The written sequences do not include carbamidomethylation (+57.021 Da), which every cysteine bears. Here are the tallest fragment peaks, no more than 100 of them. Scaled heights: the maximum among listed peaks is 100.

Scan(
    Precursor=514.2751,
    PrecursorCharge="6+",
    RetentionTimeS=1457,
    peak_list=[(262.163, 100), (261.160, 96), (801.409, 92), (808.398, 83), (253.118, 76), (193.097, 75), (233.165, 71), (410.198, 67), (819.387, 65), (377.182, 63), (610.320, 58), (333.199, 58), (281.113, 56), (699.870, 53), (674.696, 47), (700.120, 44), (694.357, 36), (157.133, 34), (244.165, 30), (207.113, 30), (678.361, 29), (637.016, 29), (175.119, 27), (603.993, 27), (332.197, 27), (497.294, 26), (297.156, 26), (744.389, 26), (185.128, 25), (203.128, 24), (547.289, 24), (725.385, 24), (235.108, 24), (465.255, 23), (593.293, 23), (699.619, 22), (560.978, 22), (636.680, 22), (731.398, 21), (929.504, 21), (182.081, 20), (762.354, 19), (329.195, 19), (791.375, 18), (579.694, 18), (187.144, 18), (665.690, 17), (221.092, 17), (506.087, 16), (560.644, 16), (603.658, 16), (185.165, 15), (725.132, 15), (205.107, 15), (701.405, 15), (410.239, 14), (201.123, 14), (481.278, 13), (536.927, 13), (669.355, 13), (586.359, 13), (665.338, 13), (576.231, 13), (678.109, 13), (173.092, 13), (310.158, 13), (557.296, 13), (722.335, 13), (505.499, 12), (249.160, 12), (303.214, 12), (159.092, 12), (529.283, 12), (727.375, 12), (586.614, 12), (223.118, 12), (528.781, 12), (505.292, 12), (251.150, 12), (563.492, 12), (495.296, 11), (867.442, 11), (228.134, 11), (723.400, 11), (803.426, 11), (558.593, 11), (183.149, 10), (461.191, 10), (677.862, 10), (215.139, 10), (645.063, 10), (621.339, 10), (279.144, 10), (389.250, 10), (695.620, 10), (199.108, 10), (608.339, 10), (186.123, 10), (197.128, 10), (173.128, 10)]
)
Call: IATSCRSLGLNVELRVSSAHKGPEETLR (90%)
Modified residues: only the fixed ones
Calculated mass: 3079.6197 Da
Backbone bonds with an ion: 11 of 27
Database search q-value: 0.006
Source protein: Bifunctional phosphoribosylaminoimidazole carboxylase/phosphoribosylaminoimidazole succinocarboxamide synthetase (Paics, Q9I7S8)
Residues: 287-314
Species: Drosophila melanogaster
Precursor neutral mass: 3079.607 Da
Peak identities:
* 157.133 = a2+
* 175.119 = y1+
* 185.128 = b2+
* 186.123 = y3-H2O++
* 389.250 = y3+
* 465.255 = y8++
* 560.644 = y15+++
* 560.978 = y15+++ isotope
* 603.658 = y16+++
* 603.993 = y16+++ isotope
* 636.680 = y17+++
* 637.016 = y17+++ isotope
* 674.696 = y18+++
* 731.398 = y20+++
* 744.389 = y6+
* 801.409 = y7+
* 929.504 = y8+

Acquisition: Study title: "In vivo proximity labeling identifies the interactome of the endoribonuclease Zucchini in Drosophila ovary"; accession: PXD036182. Sample origin: Drosophila melanogaster. Conditions of this sample: material: ovary; genotype: transgenic Zucchini-TurboID; treatment: bait: Zucchini-TurboID; extract: streptavidin-enriched biotinylated peptides. Cleavage enzyme: trypsin. Mass spectrometer: Orbitrap Eclipse. Fragmentation method: HCD.